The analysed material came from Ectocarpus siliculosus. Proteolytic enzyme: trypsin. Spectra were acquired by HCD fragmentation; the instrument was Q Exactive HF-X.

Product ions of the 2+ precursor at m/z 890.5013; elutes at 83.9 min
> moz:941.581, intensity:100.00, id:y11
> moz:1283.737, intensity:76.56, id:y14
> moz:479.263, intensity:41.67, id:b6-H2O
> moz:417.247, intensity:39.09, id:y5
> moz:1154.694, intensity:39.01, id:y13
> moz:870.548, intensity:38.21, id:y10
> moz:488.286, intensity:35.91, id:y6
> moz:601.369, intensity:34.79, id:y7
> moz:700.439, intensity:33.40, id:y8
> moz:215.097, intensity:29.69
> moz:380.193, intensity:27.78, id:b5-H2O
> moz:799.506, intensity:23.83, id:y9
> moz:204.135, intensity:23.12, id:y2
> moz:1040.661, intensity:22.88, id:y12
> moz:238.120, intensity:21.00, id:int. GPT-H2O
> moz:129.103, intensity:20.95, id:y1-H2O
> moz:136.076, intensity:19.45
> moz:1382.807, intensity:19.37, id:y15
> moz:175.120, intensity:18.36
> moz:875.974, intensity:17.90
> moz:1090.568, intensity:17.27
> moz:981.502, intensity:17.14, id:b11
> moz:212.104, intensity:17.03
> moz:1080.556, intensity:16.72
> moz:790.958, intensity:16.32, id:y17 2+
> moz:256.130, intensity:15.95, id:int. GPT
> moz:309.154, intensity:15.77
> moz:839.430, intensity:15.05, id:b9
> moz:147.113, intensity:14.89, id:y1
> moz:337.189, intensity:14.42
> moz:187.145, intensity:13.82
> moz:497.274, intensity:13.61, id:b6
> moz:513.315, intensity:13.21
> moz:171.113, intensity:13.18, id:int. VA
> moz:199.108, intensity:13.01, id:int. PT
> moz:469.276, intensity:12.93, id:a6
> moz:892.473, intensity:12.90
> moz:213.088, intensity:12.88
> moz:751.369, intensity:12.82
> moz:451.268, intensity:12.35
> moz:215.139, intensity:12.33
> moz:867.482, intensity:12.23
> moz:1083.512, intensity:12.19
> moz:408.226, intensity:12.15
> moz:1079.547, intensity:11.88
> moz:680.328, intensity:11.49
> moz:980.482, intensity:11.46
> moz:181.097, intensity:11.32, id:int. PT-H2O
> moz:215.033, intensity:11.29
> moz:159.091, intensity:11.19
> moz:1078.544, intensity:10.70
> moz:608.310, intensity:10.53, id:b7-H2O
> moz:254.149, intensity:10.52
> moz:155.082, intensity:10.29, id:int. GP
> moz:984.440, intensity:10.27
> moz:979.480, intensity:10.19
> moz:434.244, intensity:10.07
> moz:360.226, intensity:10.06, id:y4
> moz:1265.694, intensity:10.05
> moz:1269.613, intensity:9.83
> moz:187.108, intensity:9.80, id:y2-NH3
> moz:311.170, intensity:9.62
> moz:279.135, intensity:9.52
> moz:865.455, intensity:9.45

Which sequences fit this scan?
AAGPTVENVAAVVLAGGVGK, high, 99%

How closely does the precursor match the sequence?
m/z calculated: 890.5018. Resulting error: -0.6 ppm.